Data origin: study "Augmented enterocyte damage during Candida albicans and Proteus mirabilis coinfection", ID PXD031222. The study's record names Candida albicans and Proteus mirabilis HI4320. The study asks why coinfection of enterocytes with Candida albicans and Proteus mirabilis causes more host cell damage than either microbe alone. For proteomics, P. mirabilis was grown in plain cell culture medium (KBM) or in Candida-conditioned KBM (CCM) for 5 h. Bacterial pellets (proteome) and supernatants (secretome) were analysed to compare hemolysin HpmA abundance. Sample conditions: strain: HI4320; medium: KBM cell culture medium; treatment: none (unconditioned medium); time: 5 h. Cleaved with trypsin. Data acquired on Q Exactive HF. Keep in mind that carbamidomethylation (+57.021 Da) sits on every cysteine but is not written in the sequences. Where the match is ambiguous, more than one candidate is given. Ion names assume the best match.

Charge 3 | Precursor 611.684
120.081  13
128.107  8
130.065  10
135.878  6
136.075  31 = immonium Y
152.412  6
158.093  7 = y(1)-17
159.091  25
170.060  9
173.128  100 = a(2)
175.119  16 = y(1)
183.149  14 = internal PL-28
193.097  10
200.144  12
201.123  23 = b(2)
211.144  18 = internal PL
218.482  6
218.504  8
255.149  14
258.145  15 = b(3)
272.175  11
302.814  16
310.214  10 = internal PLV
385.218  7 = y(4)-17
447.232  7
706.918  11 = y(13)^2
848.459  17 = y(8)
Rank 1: SIGYPLVVRPSYVLGGR
Assignment confidence: 90%
Other candidates: -
PTMs: none
Formula: C85H137N23O22
Share of listed intensity explained: 63%
Bond coverage: 5 of 16
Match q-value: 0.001
Protein match: Carbamoyl phosphate synthase large chain (carB, B4F2U1)
Location: 707-723
Protein's organism: Proteus mirabilis
Observed mass: 1832.030 Da